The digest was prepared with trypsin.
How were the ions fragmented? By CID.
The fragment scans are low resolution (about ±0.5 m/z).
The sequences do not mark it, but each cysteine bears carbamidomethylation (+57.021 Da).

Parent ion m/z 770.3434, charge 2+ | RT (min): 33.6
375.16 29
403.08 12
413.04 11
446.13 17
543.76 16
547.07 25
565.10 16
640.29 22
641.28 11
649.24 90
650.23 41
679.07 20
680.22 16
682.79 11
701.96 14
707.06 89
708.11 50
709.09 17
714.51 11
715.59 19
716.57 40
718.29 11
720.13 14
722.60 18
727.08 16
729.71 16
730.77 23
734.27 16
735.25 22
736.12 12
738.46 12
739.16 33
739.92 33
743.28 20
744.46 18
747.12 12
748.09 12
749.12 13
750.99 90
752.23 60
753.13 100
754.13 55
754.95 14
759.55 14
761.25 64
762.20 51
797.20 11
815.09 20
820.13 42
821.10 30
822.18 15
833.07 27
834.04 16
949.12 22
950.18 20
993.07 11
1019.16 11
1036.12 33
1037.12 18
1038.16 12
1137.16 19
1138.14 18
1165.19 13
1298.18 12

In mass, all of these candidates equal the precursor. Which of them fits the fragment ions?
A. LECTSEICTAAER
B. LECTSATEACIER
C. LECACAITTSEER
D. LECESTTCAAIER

It is A, LECTSEICTAAER.

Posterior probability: 99%
Identified fragments: 403.08 = b3+, 446.13 = y4+, 547.07 = y5+, 649.24 = y11++, 701.96 = b6-H2O+, 707.06 = y6+, 708.11 = y6+ isotope, 720.13 = b6+, 761.25 = precursor-H2O++, 815.09 = b7-H2O+, 820.13 = y7+, 833.07 = b7+, 834.04 = b7+ isotope, 949.12 = y8+, 993.07 = b8+, 1036.12 = y9+, 1037.12 = y9+ isotope, 1137.16 = y10+, 1165.19 = b10+